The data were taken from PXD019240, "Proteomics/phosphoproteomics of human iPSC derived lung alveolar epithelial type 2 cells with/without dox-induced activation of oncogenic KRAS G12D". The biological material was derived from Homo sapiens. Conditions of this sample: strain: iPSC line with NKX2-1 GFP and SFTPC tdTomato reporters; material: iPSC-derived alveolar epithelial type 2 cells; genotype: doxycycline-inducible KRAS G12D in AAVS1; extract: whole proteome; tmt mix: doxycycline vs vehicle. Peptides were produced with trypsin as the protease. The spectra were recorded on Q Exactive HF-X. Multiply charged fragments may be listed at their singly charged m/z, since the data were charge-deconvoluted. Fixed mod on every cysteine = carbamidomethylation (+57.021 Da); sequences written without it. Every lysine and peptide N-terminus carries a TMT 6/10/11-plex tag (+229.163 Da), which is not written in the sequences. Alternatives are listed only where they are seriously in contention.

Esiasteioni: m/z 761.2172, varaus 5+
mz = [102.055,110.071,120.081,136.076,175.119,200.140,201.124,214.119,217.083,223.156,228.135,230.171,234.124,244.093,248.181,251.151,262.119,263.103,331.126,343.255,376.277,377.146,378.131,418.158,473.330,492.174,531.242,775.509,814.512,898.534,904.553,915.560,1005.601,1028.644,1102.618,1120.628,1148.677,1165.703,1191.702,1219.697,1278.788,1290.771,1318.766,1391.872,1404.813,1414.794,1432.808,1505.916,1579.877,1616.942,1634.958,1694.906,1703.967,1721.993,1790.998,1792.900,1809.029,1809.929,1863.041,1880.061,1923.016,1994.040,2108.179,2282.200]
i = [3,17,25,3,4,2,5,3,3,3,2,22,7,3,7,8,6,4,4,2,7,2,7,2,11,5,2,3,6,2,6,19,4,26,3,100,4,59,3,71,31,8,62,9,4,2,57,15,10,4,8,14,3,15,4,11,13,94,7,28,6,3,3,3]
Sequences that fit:
1) TSKETDVVNFDDIASSENLLHLTANRPK (secure, 99%)
PTMs: only the fixed ones
Formula: C157[13C]12H276N41[15N]3O54
Calculated mass: 3801.0517 Da
Precursor mass error: -0.6 ppm
Matched intensity: 97%
Cleavages seen: 23 of 27
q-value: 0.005
Protein match: CD2-associated protein (CD2AP, Q9Y5K6)
Species: Homo sapiens
Observed mass: 3801.050 Da
Annotation: imm(E) 102.06 | imm(H) 110.07 | imm(F) 120.08 | internal-NL-CO 200.14 | internal-VN 214.12 | internal-TD 217.08 | internal-LH-CO 223.16 | internal-NL 228.14 | cleaved tag 230.17 | internal-NF-CO 234.12 | internal-EN 244.09 | internal-LH 251.15 | internal-NF 262.12 | internal-FD 263.10 | internal-SEN 331.13 | y1 376.28 | internal-NFD 377.15 | internal-FDD 378.13 | internal-SSEN 418.16 | y2 473.33 | internal-NFDD 492.17 | b3 775.51 | y5 814.51 | y6-NH3 898.53 | b4 904.55 | y6 915.56 | b5 1005.60 | y7 1028.64 | b6-H2O 1102.62 | b6 1120.63 | y8-NH3 1148.68 | y8 1165.70 | a7 1191.70 | b7 1219.70 | y9 1278.79 | a8 1290.77 | b8 1318.77 | y10 1391.87 | a9 1404.81 | b9-H2O 1414.79 | b9 1432.81 | y11 1505.92 | b10 1579.88 | y12-H2O 1616.94 | y12 1634.96 | b11 1694.91 | y13-H2O 1703.97 | y13 1721.99 | y14-H2O 1791.00 | b12-NH3 1792.90 | y14 1809.03 | b12 1809.93 | y15-NH3 1863.04 | y15 1880.06 | b13 1923.02 | b14 1994.04 | y17 2108.18